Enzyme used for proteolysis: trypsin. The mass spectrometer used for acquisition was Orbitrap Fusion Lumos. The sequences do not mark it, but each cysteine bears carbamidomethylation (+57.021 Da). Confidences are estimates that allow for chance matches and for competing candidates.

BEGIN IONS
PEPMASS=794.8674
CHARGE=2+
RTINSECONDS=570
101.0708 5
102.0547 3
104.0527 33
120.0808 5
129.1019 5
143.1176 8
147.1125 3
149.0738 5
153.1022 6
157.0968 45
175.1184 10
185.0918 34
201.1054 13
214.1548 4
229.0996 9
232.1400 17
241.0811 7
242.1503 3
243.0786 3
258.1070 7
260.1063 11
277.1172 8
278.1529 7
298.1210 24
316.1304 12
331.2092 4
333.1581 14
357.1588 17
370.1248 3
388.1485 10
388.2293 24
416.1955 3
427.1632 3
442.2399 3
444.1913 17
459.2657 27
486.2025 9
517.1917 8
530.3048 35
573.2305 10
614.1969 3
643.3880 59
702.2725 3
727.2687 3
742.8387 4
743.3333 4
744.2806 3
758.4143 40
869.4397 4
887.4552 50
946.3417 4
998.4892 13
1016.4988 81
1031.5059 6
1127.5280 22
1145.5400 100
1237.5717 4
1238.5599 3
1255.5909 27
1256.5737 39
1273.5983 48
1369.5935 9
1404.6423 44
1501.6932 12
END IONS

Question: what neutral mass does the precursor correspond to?
1587.720 Da, the result of (m/z minus 1.00728) times 2.

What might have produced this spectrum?
  SPMQEEEDLAAGVGR, probability 99%

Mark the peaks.
1145.54: y11 | 1016.50: y10 | 643.39: y7 | 887.46: y9 | 1273.60: y12 | 157.10: a2 | 1404.64: y13 | 758.41: y8 | 1256.57: y12-NH3 | 530.30: y6 | 185.09: b2 | 104.05: imm M | 459.27: y5 | 1255.59: y12-H2O | 388.23: y4 | 298.12: b3-H2O | 1127.53: y11-H2O | 357.16: int PMQ | 444.19: b4 | 232.14: y2 | 998.49: y10-H2O | 201.11: int PM-CO | 316.13: b3 | 1501.69: y14 | 260.11: int MQ | 175.12: y1 | 573.23: b5 | 486.20: int PMQE | 229.10: int PM | 258.11: int QE | 101.07: imm Q | 869.44: y9-H2O | 742.84: y14-NH3²⁺ | 331.21: y3 | 946.34: b8 | 416.20: a4 | 744.28: int PMQEEE | 702.27: b6 | 442.24: y5-NH3 | 427.16: b4-NH3 | 102.05: imm E

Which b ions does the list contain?
b2, b3, b4, b5, b6 and b8.

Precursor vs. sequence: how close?
Computed m/z 794.8672, giving +0.2 ppm error.

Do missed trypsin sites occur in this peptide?
None were missed.

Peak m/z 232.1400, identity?
The ion at m/z 232.1400 is y2, corresponding to the last 2 residues (GR), charge 1+.